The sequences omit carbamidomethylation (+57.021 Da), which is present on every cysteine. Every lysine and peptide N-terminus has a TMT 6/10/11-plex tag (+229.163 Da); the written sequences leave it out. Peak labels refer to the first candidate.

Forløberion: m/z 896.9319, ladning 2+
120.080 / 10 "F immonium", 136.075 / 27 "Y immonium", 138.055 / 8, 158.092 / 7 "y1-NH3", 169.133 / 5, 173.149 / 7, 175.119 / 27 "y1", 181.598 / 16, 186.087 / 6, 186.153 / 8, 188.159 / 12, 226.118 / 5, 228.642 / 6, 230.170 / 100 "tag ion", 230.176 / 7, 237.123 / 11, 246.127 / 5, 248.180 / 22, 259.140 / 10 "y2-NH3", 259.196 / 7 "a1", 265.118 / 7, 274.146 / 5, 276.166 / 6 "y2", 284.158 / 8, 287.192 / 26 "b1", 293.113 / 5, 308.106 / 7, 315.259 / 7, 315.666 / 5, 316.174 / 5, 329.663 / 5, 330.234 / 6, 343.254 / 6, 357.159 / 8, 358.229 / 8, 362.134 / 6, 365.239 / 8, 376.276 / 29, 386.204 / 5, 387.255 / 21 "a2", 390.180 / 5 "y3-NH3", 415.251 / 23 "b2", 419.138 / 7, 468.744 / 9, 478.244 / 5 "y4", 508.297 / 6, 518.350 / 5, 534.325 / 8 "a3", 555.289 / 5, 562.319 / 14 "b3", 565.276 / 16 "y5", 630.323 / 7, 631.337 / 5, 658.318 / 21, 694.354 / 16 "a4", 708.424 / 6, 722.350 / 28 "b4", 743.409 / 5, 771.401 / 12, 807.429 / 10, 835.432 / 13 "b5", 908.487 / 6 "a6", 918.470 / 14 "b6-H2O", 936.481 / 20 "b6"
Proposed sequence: GQFCLTYESAMTR
ID confidence: 0.99
Lower-ranked matches: nothing close
PTMs: only the fixed ones
Molecular formula: C74[13C]4H122N19[15N]O24S2
Explained intensity: 54%
Bonds covered: 10 of 12
Precursor neutral mass: 1791.849 Da

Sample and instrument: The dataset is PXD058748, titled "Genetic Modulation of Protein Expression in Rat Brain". Sample: Rattus norvegicus. Recorded for this sample: material: whole brain. Digestion was done with trypsin. These are HCD spectra acquired on Orbitrap Fusion.